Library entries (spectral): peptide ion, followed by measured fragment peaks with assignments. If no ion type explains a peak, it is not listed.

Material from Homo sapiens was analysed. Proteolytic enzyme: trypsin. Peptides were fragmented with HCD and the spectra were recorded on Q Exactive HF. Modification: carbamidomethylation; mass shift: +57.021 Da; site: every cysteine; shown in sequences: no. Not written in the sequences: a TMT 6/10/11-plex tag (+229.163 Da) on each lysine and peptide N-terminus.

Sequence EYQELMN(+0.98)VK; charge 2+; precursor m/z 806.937
136.076 12 imm. Y
230.170 100 intact tag
240.098 2 internal QE-H2O
258.108 2 internal QE
292.129 5 internal YQ
331.217 22 a1
359.212 45 b1
376.275 53 y1
421.172 3 internal YQE
475.344 97 y2
494.281 10 a2
522.276 20 b2
573.345 3 y3-NH3
590.371 19 y3
622.339 10 a3
650.334 26 b3
721.411 5 y4
751.382 14 a4
779.377 47 b4
834.494 4 y5
864.466 6 a5
892.461 21 b5
963.538 2 y6
1023.502 6 b6
1121.502 2 b7-NH3
1138.528 22 b7
1237.595 3 b8
Certainty: 0.99

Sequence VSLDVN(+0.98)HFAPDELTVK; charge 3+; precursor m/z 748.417
110.072 100 imm. H
120.081 16 imm. F
173.129 2 internal SL-CO
185.092 3 internal PD-CO
201.124 3 internal SL
213.087 10 internal PD
215.103 2 internal DV
225.098 4 internal N(+0.98)H-CO
229.118 2 internal LD
230.170 39 intact tag
245.077 3 internal DE
253.093 4 internal N(+0.98)H
257.139 3 internal HF-CO
284.124 3 internal APD
285.135 4 internal HF
301.243 6 a1
329.238 7 b1
342.130 12 internal PDE
352.162 4 internal VN(+0.98)H
376.276 42 y1
416.271 5 b2
455.214 2 internal PDEL
475.344 16 y2
489.267 3 b7-H2O²⁺
498.272 20 b7²⁺
529.355 4 b3
571.807 2 b8²⁺
576.392 16 y3
644.382 33 b4
689.476 5 y4
743.450 8 b5
800.510 2 y5-H2O
818.519 5 y5
840.466 2 b6-H2O
858.477 89 b6
933.546 3 y6
995.537 4 b7
1030.599 15 y7
1101.634 3 y8
Certainty: 0.99

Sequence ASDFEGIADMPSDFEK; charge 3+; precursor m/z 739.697
120.081 24 imm. F
143.118 10 internal GI-CO
157.097 8 internal PS-CO
159.076 1 internal EG-CO
167.082 3 internal PS-H2O
171.113 6 internal GI
185.092 7 internal PS
185.128 2 internal IA
187.071 3 internal EG
230.170 38 intact tag
242.150 2 internal GIA
273.212 3 a1
277.118 3 internal FE
282.108 6 internal PSD-H2O
282.145 2 internal EGI-H2O
300.119 11 internal PSD
300.155 3 internal EGI
301.207 9 b1
357.177 2 internal GIAD
360.244 2 a2
376.275 38 y1
388.239 4 b2
476.253 4 y6²⁺
485.255 2 b3-H2O
487.308 5 y2-H2O
503.266 50 b3
505.318 20 y2
622.340 4 a4
650.335 24 b4
652.387 28 y3
751.382 10 a5
767.413 13 y4
779.377 30 b5
808.403 3 a6
818.388 5 b6-H2O
836.399 100 b6
836.432 3 y5-H2O
854.445 22 y5
921.488 7 a7
931.472 1 b7-H2O
933.488 3 y6-H2O
949.484 8 b7
951.499 32 y6
1020.520 4 b8
1082.539 3 y7
1117.538 1 b9-H2O
1135.547 26 b9
Certainty: 0.99